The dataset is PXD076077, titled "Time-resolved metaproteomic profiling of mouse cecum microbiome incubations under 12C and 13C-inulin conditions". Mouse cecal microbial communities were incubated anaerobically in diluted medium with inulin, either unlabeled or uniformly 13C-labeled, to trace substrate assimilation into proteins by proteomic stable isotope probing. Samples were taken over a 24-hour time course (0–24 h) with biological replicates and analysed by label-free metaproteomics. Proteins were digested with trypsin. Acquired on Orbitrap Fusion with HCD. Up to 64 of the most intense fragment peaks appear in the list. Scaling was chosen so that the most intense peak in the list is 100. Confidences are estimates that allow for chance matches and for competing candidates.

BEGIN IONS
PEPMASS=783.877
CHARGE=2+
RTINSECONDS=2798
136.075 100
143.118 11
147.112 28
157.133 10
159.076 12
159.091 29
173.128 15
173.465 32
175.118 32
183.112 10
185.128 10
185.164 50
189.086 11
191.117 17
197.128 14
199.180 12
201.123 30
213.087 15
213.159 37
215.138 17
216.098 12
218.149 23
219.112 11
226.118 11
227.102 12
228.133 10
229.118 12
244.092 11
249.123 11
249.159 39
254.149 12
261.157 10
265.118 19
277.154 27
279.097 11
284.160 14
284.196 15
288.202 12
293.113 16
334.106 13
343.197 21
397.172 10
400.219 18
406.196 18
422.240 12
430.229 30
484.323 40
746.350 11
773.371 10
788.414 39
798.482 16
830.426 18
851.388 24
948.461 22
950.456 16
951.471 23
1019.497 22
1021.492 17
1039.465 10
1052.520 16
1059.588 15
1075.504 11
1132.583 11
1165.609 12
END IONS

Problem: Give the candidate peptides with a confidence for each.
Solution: VLADM(ox)AVNDAEGFAK
Certainty: firm

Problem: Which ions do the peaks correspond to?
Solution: y1 = 147.112, y2 = 218.149, y4 = 422.240, y8 = 851.388, y9 = 950.456, y10 = 1021.492, b2 = 213.159, b3 = 284.196, y2-NH3 = 201.123, a2 = 185.164, int(ADM(ox)) = 334.106

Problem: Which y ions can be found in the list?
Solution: y1, y2, y4, y8, y9 and y10.

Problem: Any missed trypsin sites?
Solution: No missed cleavages.

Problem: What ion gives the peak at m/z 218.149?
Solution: m/z 218.149 is labelled y2, which refers to the last 2 residues (AK), charge 1+.